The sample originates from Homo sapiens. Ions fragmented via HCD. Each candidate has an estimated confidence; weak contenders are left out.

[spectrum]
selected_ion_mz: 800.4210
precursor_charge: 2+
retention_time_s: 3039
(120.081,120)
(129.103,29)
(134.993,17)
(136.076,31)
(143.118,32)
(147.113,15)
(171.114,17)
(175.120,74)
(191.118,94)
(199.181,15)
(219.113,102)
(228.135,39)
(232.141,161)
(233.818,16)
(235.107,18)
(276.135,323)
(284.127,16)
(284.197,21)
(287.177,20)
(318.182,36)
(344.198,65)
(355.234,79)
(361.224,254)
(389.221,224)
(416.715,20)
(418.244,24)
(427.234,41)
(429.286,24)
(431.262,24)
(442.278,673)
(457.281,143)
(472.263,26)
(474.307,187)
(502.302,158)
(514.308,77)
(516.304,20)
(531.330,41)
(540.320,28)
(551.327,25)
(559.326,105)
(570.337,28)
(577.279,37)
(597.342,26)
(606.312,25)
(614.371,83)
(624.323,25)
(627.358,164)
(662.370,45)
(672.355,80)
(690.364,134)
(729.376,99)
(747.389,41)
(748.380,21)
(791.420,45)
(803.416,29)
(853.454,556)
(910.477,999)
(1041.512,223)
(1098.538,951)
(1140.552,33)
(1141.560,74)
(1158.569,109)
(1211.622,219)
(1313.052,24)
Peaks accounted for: y1 (175.120), y2 (232.141), y4 (442.278), y5 (570.337), y6 (627.358), y8 (853.454), y8^2+ (427.234), y9 (910.477), y10 (1041.512), y11 (1098.538), y12 (1211.622), y12^2+ (606.312), b2 (219.113), b3 (276.135), b4 (389.221), b5 (502.302), b6 (559.326), b7 (690.364), b8 (747.389), b12 (1158.569), b7-18 (672.355), b8-18 (729.376), b12-18 (1140.552), a2 (191.118), a4 (361.224), a5 (474.307), a6 (531.330), a7 (662.370), prec-18^2+ (791.420), GL-28 internal (143.118), GL internal (171.114), GPE internal (284.127), GLL internal (284.197), FGL internal (318.182), imm. F (120.081)
Rank 1: AFGLLGMGPEGQPLGR
Estimated confidence: 99%
Chemical formula: C71H114N20O20S
Theoretical neutral mass: 1598.8239 Da
Precursor mass error: +2.2 ppm